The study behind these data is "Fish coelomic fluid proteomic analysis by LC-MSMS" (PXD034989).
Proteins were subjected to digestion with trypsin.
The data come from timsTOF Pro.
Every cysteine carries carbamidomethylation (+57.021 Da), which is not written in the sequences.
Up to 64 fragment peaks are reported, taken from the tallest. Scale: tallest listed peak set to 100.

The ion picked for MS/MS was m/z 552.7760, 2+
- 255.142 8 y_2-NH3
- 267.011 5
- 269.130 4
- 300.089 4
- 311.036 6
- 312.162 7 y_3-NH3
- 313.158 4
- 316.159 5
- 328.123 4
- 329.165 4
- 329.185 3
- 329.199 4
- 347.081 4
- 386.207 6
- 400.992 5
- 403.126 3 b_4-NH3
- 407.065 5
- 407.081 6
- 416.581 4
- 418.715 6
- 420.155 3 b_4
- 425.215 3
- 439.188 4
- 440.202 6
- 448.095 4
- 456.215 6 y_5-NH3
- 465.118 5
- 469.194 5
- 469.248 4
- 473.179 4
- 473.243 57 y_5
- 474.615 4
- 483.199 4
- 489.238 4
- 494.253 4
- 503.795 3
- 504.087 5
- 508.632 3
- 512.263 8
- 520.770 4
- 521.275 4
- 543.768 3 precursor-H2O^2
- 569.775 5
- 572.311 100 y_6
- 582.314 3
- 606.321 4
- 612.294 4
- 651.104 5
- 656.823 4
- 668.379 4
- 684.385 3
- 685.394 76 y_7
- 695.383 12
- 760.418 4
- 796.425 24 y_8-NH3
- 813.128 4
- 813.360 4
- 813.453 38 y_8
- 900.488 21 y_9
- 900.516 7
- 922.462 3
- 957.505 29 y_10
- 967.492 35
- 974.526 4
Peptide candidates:
#1 M[Oxidation]GSQIVSGGPR (99%)
Molecular formula: C44H77N15O16S; Calculated mass: 1103.5393 Da; Mass error: -1.7 ppm; Intensity explained: 59%; Bond coverage: 6 of 10; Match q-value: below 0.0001; Residues whose order the peaks leave open: S7-R11